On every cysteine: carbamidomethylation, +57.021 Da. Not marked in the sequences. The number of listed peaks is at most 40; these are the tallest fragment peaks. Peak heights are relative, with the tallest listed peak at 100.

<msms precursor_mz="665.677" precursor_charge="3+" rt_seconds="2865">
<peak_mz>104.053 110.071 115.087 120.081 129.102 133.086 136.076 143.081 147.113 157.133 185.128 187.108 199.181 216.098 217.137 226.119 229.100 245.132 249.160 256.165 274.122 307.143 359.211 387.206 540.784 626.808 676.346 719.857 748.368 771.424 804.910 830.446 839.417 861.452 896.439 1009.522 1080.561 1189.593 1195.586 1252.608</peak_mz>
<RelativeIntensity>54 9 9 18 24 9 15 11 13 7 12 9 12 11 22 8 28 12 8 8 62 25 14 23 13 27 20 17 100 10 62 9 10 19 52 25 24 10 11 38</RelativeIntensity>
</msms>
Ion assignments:
m/z 748.368: y(14)^2+
m/z 274.122: b(3)
m/z 804.910: y(15)^2+
m/z 104.053: imm. M
m/z 896.439: y(7)
m/z 1252.608: y(11)
m/z 626.808: y(11)^2+
m/z 307.143: y(2)
m/z 1009.522: y(8)
m/z 129.102: y(1)-H2O
m/z 1080.561: y(9)
m/z 387.206: b(4)
m/z 217.137: internal-ML-CO
m/z 861.452: y(16)^2+
m/z 719.857: y(13)^2+
m/z 136.076: imm. Y
m/z 359.211: a(4)
m/z 147.113: y(1)
m/z 540.784: y(9)^2+
m/z 245.132: internal-ML
m/z 185.128: internal-AL
m/z 1195.586: y(10)
m/z 143.081: b(2)
m/z 839.417: y(6)
m/z 115.087: a(2)
m/z 187.108: internal-SV
m/z 157.133: internal-AL-CO
Hits:
1. AAMLLGSVGDALGYRNVCK - 0.99
Modified residues: only the fixed ones
Formula: C85H143N25O26S2
Monoisotopic mass: 1994.0078 Da
Bond coverage: 13 of 18
Protein match: Inactive ADP-ribosyltransferase ARH2 (ADPRHL1, Q8NDY3)
Taxon: Homo sapiens
Measured neutral mass: 1994.009 Da
Residues whose order the peaks leave open: S7-V8, Y14-V17

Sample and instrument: The biological material was derived from Homo sapiens. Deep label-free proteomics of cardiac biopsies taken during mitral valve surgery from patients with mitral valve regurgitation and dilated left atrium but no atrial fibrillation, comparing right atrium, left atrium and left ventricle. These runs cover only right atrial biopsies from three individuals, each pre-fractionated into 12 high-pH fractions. Recorded for this sample: material: right atrium biopsy; clinical group: mitral valve regurgitation; fraction: 6. Proteolysis was carried out with trypsin. The spectra come from Q Exactive, and fragmentation was by HCD.